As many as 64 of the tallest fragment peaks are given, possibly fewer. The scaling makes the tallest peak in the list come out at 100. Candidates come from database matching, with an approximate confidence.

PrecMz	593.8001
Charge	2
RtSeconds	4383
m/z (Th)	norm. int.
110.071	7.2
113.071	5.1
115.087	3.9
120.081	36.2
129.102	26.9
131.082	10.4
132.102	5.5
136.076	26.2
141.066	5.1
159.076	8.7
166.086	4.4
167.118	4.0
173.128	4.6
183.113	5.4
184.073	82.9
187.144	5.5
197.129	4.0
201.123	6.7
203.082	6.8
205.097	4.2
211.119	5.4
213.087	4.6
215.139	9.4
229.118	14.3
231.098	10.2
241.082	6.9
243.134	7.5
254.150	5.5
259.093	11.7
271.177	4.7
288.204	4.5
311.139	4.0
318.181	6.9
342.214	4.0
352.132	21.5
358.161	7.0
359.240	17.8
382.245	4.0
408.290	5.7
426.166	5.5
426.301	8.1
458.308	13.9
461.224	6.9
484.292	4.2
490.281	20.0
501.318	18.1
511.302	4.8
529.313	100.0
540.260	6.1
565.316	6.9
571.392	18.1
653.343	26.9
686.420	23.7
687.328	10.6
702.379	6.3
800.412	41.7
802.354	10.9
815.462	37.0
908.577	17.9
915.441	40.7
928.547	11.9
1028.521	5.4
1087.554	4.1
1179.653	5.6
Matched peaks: [(132.102, "y1 +L"), (288.204, "y2 +R"), (359.240, "y3 +A"), (490.281, "y4 +M"), (653.343, "y5 +Y"), (800.412, "y6 +F"), (915.441, "y7 +D"), (1028.521, "y8 +L"), (159.076, "b2 +GT"), (271.177, "y2-NH3"), (342.214, "y3-NH3"), (141.066, "b2-H2O"), (254.150, "b3-H2O"), (131.082, "a2"), (426.166, "int. DFY"), (120.081, "Imm-F"), (136.076, "Imm-Y")]
Hits:
1) GTLDFYMARL | almost certain
Mods: none
Formula: C54H83N13O15S
Calculated monoisotopic mass: 1185.5852 Da
Bond coverage: 8 of 9
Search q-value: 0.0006
Protein's organism: Homo sapiens
Precursor neutral mass: 1185.586 Da
Likely also present: EEIEDLVARL, charge 2, m/z 593.82; its peaks: b2 259.093, y4 458.308, y5 571.392, y6 686.420, y7 815.462, y8 928.547

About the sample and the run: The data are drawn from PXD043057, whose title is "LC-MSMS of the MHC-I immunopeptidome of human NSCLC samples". Species: Homo sapiens. Conditions of this sample: material: lung tumor tissue; clinical group: non-small cell lung carcinoma; extract: MHC class I immunoprecipitation (W6/32), eluted peptides. The peptides under study were measured in the absence of a protease digestion step. Recorded on orbitrap.